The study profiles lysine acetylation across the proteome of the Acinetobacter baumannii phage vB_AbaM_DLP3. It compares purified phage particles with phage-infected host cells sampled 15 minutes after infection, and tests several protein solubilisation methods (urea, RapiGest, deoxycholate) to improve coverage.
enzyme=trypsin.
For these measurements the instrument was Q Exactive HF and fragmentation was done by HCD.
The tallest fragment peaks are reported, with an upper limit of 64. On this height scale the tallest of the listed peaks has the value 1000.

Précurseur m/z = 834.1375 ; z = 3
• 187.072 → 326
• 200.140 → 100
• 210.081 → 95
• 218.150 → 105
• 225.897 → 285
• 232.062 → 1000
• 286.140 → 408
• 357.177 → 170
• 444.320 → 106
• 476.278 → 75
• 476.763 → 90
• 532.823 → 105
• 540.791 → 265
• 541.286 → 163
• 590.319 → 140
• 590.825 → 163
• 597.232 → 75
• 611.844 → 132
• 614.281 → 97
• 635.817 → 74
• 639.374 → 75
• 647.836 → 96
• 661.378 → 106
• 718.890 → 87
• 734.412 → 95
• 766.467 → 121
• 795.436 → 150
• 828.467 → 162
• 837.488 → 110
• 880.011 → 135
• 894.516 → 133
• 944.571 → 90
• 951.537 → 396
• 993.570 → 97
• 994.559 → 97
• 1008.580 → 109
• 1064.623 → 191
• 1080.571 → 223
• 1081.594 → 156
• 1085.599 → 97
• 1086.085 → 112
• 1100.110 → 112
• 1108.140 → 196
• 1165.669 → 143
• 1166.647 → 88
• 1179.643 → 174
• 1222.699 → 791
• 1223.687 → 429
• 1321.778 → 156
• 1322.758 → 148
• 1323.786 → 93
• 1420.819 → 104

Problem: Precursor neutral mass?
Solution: 2499.391 Da, the result of (m/z minus 1.00728) times 3.

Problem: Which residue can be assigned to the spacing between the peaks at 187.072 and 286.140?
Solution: A difference of 99.068 is observed; it matches valine (V), residue mass 99.068.

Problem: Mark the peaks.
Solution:
b2: 187.072
y2-H2O: 200.140
y2: 218.150
b3: 286.140
b4: 357.177
y4: 444.320
y9 2+: 476.278
b9 2+: 476.763
y10 2+: 532.823
b10 2+: 540.791
b11 2+: 590.319
b11 2+ M+1: 590.825
y12 2+: 611.844
b6: 614.281
y13 2+: 661.378
b14 2+: 718.890
y7: 766.467
p-NH3 3+: 828.467
y8: 837.488
y17 2+: 880.011
y9: 951.537
y19 2+: 1008.580
y10: 1064.623
b10: 1080.571
b21 2+: 1085.599
y21 2+: 1108.140
y11: 1165.669
b11: 1179.643
y12: 1222.699
y13: 1321.778
y14: 1420.819

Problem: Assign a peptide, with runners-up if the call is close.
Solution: DAVAQEKPLQVVGTINANHALLAK
How sure: very strong
Alternatives: none in contention